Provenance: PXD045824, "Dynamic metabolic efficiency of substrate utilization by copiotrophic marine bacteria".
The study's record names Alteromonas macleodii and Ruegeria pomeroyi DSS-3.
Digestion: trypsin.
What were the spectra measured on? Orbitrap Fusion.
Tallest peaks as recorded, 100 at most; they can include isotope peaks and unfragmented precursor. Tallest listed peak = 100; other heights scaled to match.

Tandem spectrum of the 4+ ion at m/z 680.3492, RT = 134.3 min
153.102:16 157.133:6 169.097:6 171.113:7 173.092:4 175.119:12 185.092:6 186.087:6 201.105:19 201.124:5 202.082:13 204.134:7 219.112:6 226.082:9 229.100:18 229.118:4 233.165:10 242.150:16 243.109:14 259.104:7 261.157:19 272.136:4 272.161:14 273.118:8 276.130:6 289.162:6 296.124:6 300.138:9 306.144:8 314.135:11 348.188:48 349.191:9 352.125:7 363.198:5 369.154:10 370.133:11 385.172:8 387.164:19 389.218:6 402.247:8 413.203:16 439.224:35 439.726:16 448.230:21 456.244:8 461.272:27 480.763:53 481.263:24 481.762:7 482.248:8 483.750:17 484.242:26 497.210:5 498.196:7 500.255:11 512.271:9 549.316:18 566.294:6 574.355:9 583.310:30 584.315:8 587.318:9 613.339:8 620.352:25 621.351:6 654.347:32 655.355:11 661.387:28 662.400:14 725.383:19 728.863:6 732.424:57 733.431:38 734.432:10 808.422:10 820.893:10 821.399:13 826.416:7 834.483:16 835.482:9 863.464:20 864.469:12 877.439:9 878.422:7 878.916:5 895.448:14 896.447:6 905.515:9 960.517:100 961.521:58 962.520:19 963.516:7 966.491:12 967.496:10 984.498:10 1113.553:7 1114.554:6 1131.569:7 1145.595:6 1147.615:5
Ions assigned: y2 = 204.134, y3 = 261.157, y4 = 348.188, y5 = 461.272, y6 = 574.355, y7 = 661.387, y8 = 732.424, y9 = 863.464, y10 = 960.517, y10(2+) = 480.763, y12 = 1145.595, b2 = 169.097, b4 = 385.172, b5 = 484.242, b6 = 583.310, b7 = 654.347, b8 = 725.383, b11 = 984.498, b12 = 1131.569, y15-H2O(2+) = 728.863, b9-H2O = 808.422, b10-H2O = 895.448, b11-H2O = 966.491, b12-H2O = 1113.553, a5 = 456.244, internal VA = 171.113, internal AT = 173.092, internal PS = 185.092, internal GQ = 186.087, internal PM-CO = 201.105, internal SL = 201.124, internal NS = 202.082, internal AF = 219.112, internal PM = 229.100, internal EV = 229.118, internal LQ = 242.150, internal QN = 243.109, internal NSG = 259.104, internal ASL = 272.161, internal SGQ = 273.118, internal PSE-H2O = 296.124, internal PMA = 300.138, internal SAF = 306.144, internal PSE = 314.135, internal QNSG = 387.164, internal FLQ = 389.218, internal PSEV = 413.203, internal PMASL = 500.255, internal PSEVV = 512.271, internal PMASLI = 613.339, y4 M+1 = 349.191, y10(2+) M+1 = 481.263, y10(2+) M+2 = 481.762, b6 M+1 = 584.315, b7 M+1 = 655.355, y8 M+1 = 733.431, y8 M+2 = 734.432, y9 M+1 = 864.469, b10-H2O M+1 = 896.447, y10 M+1 = 961.521, y10 M+2 = 962.520, y10 M+3 = 963.516, b11-H2O M+1 = 967.496, b12-H2O M+1 = 1114.554
Likeliest peptide: APSEVVAATSAFLQNSGQPMASLISGGK, secure, 99%
Monoisotopic mass: 2717.3694 Da
Error: -0.6 ppm
Share of listed intensity explained: 73%
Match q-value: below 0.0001
From protein: Peptidoglycan binding-like domain-containing protein (SPO2746, Q5LPV3)
Protein positions: 299-326
Residues the ladder does not order: A1-P2, S3-E4, T9-A11, L13-S16, G17-Q18, G27-K28